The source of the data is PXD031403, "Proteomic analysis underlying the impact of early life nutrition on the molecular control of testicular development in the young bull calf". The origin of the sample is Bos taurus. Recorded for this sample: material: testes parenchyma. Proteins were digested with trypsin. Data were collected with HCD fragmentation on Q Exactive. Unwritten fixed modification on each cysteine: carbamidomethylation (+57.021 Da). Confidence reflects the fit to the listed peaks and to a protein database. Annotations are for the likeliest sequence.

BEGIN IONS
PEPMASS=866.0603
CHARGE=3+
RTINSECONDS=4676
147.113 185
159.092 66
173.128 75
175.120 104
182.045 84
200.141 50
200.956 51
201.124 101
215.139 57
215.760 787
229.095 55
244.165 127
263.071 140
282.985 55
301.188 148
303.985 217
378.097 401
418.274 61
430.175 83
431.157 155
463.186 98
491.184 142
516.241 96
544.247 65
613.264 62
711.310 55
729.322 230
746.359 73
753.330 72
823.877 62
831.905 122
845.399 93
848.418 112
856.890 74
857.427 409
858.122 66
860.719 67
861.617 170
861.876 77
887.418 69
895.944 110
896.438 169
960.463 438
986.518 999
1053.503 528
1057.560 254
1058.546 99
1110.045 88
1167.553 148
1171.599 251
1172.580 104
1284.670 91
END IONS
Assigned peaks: 175.120 -> y1 +R, 831.905 -> y13++, 895.944 -> y14++ +Q, 960.463 -> y15++ +E, 1053.503 -> y16++ +W, 1110.045 -> y17++ +L, 1167.553 -> y18++ +D, 263.071 -> b2 +DM[Oxidation], 378.097 -> b3 +D, 491.184 -> b4 +L, 887.418 -> y14-NH3++, 613.264 -> b5-CH4SO, 463.186 -> a4, 159.092 -> imm. W, 896.438 -> y14++ isotope
Hits:
* DM[Oxidation]DLWEQQEEERITTMQLER (very likely, 90%)
Modifications: oxidation on M2
Elemental formula: C107H170N30O41S2
Mass error: +0.4 ppm
Matched intensity: 32%
Bond coverage: 7 of 19
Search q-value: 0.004
From protein: Eukaryotic translation initiation factor 3 subunit A (EIF3A, A0AAA9S6A7)
Protein positions: 721-740
Taxon: Bos taurus
Observed mass: 2595.159 Da